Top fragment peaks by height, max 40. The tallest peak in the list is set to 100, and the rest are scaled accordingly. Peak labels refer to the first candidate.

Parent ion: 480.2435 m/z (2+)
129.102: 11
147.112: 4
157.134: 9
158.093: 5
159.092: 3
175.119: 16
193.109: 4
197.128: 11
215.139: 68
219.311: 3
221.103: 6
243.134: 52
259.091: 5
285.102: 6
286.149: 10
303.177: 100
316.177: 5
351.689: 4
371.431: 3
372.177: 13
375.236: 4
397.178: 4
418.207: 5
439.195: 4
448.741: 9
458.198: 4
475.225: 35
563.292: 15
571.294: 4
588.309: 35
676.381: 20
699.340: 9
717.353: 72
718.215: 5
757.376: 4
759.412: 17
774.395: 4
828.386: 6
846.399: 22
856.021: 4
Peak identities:
ion	m/z
y_1-17	158.093
y_1	175.119
a_2	215.139
b_2	243.134
internal EE	259.091
y_2-17	286.149
y_2	303.177
b_3	372.177
y_3	418.207
y_4-17	458.198
y_4	475.225
y_5	588.309
y_6-18	699.340
y_6	717.353
y_7-18	828.386
y_7	846.399
Ranked matches:
1. LEELGDQR (99%)
Elemental formula: C39H66N12O16
Share of listed intensity explained: 74%
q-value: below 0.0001
Protein: Inositol 1,4,5-trisphosphate-gated calcium channel ITPR1 (Itpr1, P11881)

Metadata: Material from Mus musculus was analysed. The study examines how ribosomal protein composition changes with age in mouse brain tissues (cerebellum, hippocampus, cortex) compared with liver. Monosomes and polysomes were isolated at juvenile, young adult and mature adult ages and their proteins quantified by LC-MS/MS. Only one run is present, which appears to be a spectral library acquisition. Proteins were proteolysed with trypsin. Spectrometer: Orbitrap Fusion.